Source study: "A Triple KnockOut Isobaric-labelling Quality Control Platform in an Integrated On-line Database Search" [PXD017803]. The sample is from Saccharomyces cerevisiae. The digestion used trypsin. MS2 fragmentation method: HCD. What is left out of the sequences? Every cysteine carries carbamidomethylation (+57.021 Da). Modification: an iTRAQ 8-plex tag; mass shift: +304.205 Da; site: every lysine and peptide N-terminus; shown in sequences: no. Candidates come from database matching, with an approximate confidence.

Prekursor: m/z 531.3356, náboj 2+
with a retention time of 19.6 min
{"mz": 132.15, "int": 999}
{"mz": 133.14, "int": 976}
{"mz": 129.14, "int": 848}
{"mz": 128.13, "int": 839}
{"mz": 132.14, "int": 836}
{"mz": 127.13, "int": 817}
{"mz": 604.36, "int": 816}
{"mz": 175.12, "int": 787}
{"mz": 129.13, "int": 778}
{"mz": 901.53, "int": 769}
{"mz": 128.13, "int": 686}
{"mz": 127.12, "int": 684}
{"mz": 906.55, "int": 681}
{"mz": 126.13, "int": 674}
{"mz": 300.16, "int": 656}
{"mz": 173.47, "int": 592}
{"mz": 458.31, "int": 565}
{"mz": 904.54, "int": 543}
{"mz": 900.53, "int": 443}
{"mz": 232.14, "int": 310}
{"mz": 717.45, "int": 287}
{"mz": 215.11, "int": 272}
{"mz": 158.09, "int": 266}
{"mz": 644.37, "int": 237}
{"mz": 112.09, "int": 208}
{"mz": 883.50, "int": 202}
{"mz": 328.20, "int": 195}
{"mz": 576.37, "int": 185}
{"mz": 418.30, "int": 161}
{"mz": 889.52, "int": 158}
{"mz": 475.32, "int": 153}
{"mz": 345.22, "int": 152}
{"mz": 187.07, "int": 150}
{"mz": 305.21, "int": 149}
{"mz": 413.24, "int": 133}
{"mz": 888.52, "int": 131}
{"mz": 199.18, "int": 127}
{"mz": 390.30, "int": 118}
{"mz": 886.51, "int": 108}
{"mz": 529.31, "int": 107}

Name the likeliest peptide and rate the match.
LGELIGR (0.99)

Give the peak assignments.
604.36: b3; 175.12: y1; 300.16: internal GEL; 458.31: y4; 232.14: y2; 717.45: b4; 215.11: y2-NH3; 158.09: y1-NH3; 644.37: y6; 112.09: Imm-R-NH3; 328.20: y3-NH3; 576.37: a3; 418.30: b1; 475.32: b2; 345.22: y3; 305.21: cleaved tag; 413.24: internal GELI; 390.30: a1

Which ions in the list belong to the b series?
b1, b2, b3 and b4.

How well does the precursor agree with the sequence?
The error is +1.8 ppm, given a calculated m/z of 531.3347.

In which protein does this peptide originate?
Argininosuccinate lyase (ARG4, P04076), residues 96 to 102.